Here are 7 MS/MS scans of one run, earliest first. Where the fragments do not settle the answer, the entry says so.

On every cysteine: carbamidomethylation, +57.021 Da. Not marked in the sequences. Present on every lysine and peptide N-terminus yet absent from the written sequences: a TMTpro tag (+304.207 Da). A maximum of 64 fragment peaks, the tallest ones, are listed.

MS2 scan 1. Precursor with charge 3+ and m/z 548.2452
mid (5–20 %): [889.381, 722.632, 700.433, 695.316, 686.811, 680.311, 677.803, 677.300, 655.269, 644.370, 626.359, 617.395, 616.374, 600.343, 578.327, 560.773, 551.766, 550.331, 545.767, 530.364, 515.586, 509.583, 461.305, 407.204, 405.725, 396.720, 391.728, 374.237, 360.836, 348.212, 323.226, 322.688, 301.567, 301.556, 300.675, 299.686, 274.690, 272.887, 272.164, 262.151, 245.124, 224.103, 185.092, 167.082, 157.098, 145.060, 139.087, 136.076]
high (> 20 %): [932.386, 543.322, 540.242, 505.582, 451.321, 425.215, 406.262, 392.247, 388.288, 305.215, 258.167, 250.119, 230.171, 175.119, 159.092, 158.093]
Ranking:
1. SWS[Phospho]SRDDYSR - 55%
2. SWSS[Phospho]RDDYSR - 45%
The fragments leave the site open.
Interpreted peaks, assuming the first:
136.076,imm(Y)
158.093,y1-NH3
159.092,imm(W)
175.119,y1
245.124,y2-NH3
262.151,y2
305.215,intact tag
392.247,b1
407.204,y3-H2O
425.215,y3
515.586,precursor-H3PO4+++
540.242,y4
550.331,a2
560.773,b7-H3PO4++
578.327,b2
655.269,y5

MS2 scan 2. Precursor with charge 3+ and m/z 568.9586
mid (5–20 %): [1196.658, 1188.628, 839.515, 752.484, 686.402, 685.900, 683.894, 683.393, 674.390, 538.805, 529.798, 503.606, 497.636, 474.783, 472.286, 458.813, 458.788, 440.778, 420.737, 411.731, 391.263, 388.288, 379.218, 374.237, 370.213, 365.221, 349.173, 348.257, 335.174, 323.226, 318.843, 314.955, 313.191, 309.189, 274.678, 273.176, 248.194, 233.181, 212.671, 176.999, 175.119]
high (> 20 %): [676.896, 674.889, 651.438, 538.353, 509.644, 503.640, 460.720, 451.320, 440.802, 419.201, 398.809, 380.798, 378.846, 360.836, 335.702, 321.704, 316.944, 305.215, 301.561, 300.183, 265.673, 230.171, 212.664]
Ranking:
1. S[Phospho]RS[Phospho]ASTISK - 80%
2. S[Phospho]RSAS[Phospho]TISK - 5%
3. another sequence or form - 15%
The fragments leave the site open.
Interpreted peaks, assuming the first:
265.673,b2-H3PO4++
305.215,intact tag
349.173,b3-H3PO4++
451.320,y1
538.353,y2
651.438,y3
752.484,y4
839.515,y5

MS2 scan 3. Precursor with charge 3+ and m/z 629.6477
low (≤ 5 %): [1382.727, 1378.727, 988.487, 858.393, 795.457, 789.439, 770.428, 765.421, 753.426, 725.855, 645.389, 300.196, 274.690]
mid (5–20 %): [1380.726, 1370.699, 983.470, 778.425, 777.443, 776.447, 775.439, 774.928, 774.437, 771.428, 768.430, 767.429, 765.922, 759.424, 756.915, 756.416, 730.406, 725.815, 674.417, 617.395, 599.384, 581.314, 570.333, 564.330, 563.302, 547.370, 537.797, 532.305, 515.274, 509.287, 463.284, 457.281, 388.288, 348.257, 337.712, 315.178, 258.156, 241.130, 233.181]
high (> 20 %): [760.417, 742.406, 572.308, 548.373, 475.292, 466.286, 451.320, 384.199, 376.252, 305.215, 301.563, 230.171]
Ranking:
1. ASS[Phospho]LDTRGS[Phospho]PK - 98%
Interpreted peaks:
258.156,internal TR
274.690,y2++
305.215,intact tag
315.178,internal TRG
337.712,y4-H3PO4++
348.257,a1
376.252,b1
451.320,y1
463.284,b2
466.286,y6-H3PO4++
509.287,b7-H3PO4++
515.274,y6++
532.305,b3-H3PO4
537.797,b8-H3PO4++
548.373,y2
617.395,y3-H3PO4
645.389,b4-H3PO4
674.417,y4-H3PO4
760.417,b5-H3PO4
858.393,b5

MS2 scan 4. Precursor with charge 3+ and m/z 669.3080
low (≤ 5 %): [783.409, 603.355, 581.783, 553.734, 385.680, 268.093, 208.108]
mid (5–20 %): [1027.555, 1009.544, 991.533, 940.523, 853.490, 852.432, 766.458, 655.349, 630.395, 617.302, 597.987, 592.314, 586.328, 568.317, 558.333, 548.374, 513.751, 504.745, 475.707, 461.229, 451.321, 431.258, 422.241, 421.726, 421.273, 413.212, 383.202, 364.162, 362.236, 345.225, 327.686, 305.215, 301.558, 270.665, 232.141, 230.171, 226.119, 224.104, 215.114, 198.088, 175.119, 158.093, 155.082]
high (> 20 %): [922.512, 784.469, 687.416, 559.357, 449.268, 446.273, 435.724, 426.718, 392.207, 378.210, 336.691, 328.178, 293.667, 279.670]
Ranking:
1. GSHS[Phospho]QSSS[Phospho]PGALTLGR - 95%
Interpreted peaks:
155.082,internal PG
158.093,y1-NH3
175.119,y1
215.114,y2-NH3
226.119,internal PGA
232.141,y2
293.667,b3++
305.215,intact tag
328.178,b4-H3PO4++
345.225,y3
362.236,b1
392.207,b5-H3PO4++
421.273,a2
431.258,b2-H2O
435.724,b6-H3PO4++
446.273,y4
449.268,b2
475.707,b6-H2O++
558.333,a3
559.357,y5
568.317,b3-H2O
586.328,b3
630.395,y6
655.349,b4-H3PO4
687.416,y7
766.458,y8-H2O
783.409,b5-H3PO4
784.469,y8
853.490,y9-H3PO4
940.523,y10-H3PO4
1027.555,y11-H3PO4

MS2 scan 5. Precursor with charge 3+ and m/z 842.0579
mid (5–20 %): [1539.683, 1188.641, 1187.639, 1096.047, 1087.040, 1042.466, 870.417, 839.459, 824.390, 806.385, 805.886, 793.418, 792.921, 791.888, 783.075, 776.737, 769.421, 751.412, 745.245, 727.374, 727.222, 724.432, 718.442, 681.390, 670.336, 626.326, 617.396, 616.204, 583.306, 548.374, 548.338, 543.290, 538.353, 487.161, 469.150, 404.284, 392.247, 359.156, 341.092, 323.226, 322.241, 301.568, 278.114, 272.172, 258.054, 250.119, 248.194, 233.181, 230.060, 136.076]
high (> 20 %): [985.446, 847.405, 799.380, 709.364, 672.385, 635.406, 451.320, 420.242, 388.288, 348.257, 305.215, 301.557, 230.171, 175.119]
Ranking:
1. DYSEADGLSERT[Phospho]T[Phospho]PSK - 55%
2. DYSEADGLS[Phospho]ERTT[Phospho]PSK - 40%
The fragments leave the site open.
Interpreted peaks, assuming the first:
136.076,imm(Y)
305.215,intact tag
392.247,a1
420.242,b1
451.320,y1
538.353,y2
583.306,b2
617.396,y3-H2O
635.406,y3
670.336,b3
718.442,y4-H3PO4
799.380,b4
805.886,b12-H3PO4++
806.385,b12-H3PO4++ isotope
870.417,b5
985.446,b6
1042.466,b7

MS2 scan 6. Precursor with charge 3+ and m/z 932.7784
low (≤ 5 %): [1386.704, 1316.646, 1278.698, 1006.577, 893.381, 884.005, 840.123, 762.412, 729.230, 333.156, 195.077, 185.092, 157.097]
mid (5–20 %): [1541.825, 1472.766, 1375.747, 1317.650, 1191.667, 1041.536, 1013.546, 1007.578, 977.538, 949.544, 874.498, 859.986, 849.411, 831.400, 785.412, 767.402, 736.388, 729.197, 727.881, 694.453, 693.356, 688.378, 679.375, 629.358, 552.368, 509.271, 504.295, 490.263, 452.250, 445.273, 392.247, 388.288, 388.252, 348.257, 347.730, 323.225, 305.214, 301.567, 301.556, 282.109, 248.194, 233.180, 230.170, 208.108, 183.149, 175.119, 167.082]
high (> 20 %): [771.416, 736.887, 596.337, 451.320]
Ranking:
1. M[Oxidation]GPSSS[Phospho]PIPS[Phospho]PSPSPTDSKR - 80%
2. M[Oxidation]GPSS[Phospho]SPIPS[Phospho]PSPSPTDSKR - 20%
The fragments leave the site open.
Interpreted peaks, assuming the first:
175.119,y1
305.214,intact tag
347.730,y3++
445.273,b2-CH4SO
452.250,b1
504.295,y6++
509.271,b2
596.337,y8++
629.358,b4-CH4SO
679.375,y10-H2O++
688.378,y10++
693.356,b4
694.453,y3
771.416,y12-H3PO4++
849.411,b6-H3PO4
1007.578,y6
1191.667,y8
1278.698,y9
1375.747,y10
1541.825,y12-H3PO4

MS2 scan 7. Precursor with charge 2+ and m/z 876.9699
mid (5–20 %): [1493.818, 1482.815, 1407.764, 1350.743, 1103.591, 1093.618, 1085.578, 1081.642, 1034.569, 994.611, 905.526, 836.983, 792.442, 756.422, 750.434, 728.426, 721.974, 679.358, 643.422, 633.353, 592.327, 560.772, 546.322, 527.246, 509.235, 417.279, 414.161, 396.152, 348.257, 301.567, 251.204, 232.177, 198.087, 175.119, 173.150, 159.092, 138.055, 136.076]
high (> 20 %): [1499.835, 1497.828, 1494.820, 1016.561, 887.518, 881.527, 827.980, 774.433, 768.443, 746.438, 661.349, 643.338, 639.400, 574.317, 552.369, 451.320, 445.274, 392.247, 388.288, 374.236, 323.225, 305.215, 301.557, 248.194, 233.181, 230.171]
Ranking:
1. S[Phospho]AESLLESTK - 90%
2. SAES[Phospho]LLESTK - 10%
The fragments leave the site open.
Interpreted peaks, assuming the first:
305.215,intact tag
445.274,b2-H3PO4
451.320,y1
552.369,y2
574.317,b3-H3PO4
639.400,y3
661.349,b4-H3PO4
750.434,y4-H2O
768.443,y4
774.433,b5-H3PO4
827.980,precursor-H3PO4++
881.527,y5
887.518,b6-H3PO4
994.611,y6
1016.561,b7-H3PO4
1081.642,y7
1103.591,b8-H3PO4

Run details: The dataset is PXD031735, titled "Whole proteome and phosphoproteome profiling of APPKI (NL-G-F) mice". Origin (species): Mus musculus. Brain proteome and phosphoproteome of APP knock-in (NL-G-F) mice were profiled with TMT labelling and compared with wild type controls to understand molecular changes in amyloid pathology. Proteolysis: trypsin. Setup: Q Exactive HF, HCD.